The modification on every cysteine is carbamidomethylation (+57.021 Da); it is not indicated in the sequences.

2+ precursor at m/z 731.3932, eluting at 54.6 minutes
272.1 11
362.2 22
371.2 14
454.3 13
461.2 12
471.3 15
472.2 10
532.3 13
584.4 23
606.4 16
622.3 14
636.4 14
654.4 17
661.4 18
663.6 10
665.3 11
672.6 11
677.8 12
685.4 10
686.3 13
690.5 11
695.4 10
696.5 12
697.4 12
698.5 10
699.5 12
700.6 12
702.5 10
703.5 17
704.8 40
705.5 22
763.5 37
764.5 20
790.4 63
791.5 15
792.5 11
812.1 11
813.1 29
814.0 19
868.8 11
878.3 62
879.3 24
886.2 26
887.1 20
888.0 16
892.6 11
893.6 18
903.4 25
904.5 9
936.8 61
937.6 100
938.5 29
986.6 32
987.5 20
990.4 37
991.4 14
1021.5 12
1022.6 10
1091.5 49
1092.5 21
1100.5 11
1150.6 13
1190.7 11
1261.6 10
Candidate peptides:
#1 SLAVTSIEEAVGASK	0.99
Modified residues: none; Bond coverage: 10 of 14; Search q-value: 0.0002; Protein match: carbamoyl-phosphate synthase (ammonia) (TCDM_06187, V5DDF4); Location: 512-526; Taxon: Trypanosoma cruzi; Neutral mass: 1460.772 Da
Fragment assignments:
m/z 362.2: y4
m/z 461.2: y5
m/z 532.3: y6
m/z 661.4: y7
m/z 790.4: y8
m/z 903.4: y9
m/z 990.4: y10
m/z 1091.5: y11
m/z 1190.7: y12
m/z 1261.6: y13
m/z 272.1: b3
m/z 371.2: b4
m/z 472.2: b5
m/z 1100.5: b11
m/z 454.3: b5-H2O
m/z 654.4: b7-H2O
m/z 791.5: y8 iso1
m/z 904.5: y9 iso1
m/z 991.4: y10 iso1
m/z 1092.5: y11 iso1

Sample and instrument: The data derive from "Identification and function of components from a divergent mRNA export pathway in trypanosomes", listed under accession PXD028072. Organism(s): Trypanosoma cruzi Dm28c. Enzyme used for proteolysis: trypsin. MS instrument: LTQ Orbitrap XL ETD. Fragment tolerance: 0.5 m/z.